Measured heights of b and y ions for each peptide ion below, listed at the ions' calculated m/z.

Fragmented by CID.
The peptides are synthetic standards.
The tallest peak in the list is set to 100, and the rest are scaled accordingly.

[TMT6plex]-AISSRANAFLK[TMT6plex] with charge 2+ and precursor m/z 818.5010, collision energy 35
301.21(33) [b1], 372.73(2) [b5²⁺], 376.28(100) [y1], 414.29(26) [b2], 446.78(2) [y6²⁺],
465.27(3) [b7²⁺], 489.36(47) [y2], 500.79(5) [b8²⁺], 501.32(17) [b3], 524.83(5) [y7²⁺],
568.34(11) [y8²⁺], 574.32(23) [b9²⁺], 588.36(11) [b4], 611.86(11) [y9²⁺], 630.87(26) [b10²⁺],
636.43(38) [y3], 668.40(14) [y10²⁺], 707.47(30) [y4], 744.46(39) [b5], 821.51(3) [y5],
892.55(50) [y6], 929.54(24) [b7], 1000.57(20) [b8], 1048.65(5) [y7], 1135.68(12) [y8],
1147.64(30) [b9], 1222.71(33) [y9], 1260.73(62) [b10], 1335.79(21) [y10]

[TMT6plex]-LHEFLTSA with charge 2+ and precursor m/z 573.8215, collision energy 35
177.09(3) [y2], 278.13(10) [y3], 343.25(4) [b1], 378.72(49) [b4²⁺], 391.22(4) [y4],
435.26(80) [b5²⁺], 480.31(10) [b2], 485.78(100) [b6²⁺], 529.30(43) [b7²⁺], 538.29(14) [y5],
609.36(13) [b3], 667.33(3) [y6], 756.42(23) [b4], 804.39(1) [y7], 869.51(52) [b5],
970.56(6) [b6]

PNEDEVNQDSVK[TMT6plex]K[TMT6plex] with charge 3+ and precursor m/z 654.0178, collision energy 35
212.10(5) [b2], 341.15(11) [b3], 367.27(14) [y2²⁺], 376.28(15) [y1], 416.80(9) [y3²⁺],
456.17(13) [b4], 460.32(54) [y4²⁺], 517.83(32) [y5²⁺], 581.86(29) [y6²⁺], 585.22(10) [b5],
638.88(100) [y7²⁺], 684.28(6) [b6], 688.42(45) [y8²⁺], 733.53(2) [y2], 752.94(49) [y9²⁺],
792.89(9) [b12²⁺], 798.33(5) [b7], 810.45(53) [y10²⁺], 832.60(1) [y3], 874.98(53) [y11²⁺],
919.63(3) [y4], 926.39(2) [b8], 932.00(28) [y12²⁺], 1041.41(7) [b9]

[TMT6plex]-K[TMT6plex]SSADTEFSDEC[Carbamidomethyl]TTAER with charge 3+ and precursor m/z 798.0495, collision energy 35
294.22(2) [b1²⁺], 304.16(1) [y2], 337.73(2) [b2²⁺], 375.20(2) [y3], 381.25(5) [b3²⁺],
416.77(5) [b4²⁺], 474.28(100) [b5²⁺], 476.25(4) [y4], 491.20(3) [y8²⁺], 524.81(12) [b6²⁺],
577.29(8) [y5], 587.43(3) [b1], 589.33(74) [b7²⁺], 608.25(2) [y10²⁺], 662.86(32) [b8²⁺],
672.77(1) [y11²⁺], 674.46(2) [b2], 706.38(8) [b9²⁺], 723.30(3) [y12²⁺], 737.32(20) [y6],
763.89(84) [b10²⁺], 780.81(18) [y13²⁺], 828.41(21) [b11²⁺], 832.53(1) [b4], 866.37(39) [y7],
908.43(8) [b12²⁺], 947.56(8) [b5], 958.95(6) [b13²⁺], 981.39(16) [y8], 1009.47(3) [b14²⁺],
1044.99(5) [b15²⁺], 1048.60(2) [b6], 1068.43(34) [y9], 1109.51(22) [b16²⁺], 1177.65(7) [b7],
1215.49(23) [y10], 1324.71(2) [b8], 1344.54(6) [y11], 1445.58(32) [y12], 1560.61(3) [y13],
1631.65(1) [y14]